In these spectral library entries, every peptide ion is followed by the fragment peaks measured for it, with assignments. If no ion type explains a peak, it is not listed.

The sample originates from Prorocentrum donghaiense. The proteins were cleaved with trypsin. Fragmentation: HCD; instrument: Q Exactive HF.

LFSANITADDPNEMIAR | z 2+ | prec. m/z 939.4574
120.081/27 <Imm-F>
159.076/7 <int. SA>
175.119/13 <y1>
186.087/8 <int. AN>
200.138/8 <int. NI-CO>
228.134/9 <int. NI>
233.165/32 <a2>
246.155/10 <y2>
261.159/23 <b2>
273.118/16 <int. SAN>
330.180/14 <b3-H2O>
348.191/14 <b3>
386.205/10 <int. SANI>
401.216/7 <b4-H2O>
490.280/9 <y4>
516.245/14 <b5-NH3>
533.272/10 <b5>
629.329/6 <b6-NH3>
646.353/8 <b6>
830.417/100 <y7>
945.443/24 <y8>
1060.467/22 <y9>
1131.509/29 <y10>
1232.555/79 <y11>
1345.642/16 <y12>
1459.681/11 <y13>
1617.741/6 <y15>
Certainty: confident, 99%